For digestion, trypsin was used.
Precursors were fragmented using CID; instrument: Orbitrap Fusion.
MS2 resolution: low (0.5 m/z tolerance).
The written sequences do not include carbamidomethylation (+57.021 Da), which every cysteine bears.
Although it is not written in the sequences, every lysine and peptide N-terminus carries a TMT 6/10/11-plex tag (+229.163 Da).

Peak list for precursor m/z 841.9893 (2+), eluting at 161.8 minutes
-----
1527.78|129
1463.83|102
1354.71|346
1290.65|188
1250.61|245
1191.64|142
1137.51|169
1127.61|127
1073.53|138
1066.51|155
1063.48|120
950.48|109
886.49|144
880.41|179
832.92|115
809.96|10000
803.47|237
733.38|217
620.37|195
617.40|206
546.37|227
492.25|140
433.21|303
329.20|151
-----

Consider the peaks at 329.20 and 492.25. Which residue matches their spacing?
Gap of 163.05 observed, consistent with residue mass 163.06 for tyrosine (Y).

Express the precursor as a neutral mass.
Subtract 1.00728 from the m/z and multiply the result by 2: 1681.964 Da.

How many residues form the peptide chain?
Its length is 11 residues.

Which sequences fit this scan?
VYGALM(+15.99)WALGK (0.99)

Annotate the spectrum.
329.20 b1; 433.21 y2; 492.25 b2; 546.37 y3; 617.40 y4; 733.38 b5; 803.47 y5; 880.41 b6; 1066.51 b7; 1137.51 b8; 1250.61 b9; 1354.71 y10

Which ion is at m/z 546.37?
m/z 546.37 represents y3, namely the last 3 residues (LGK), charge 1+.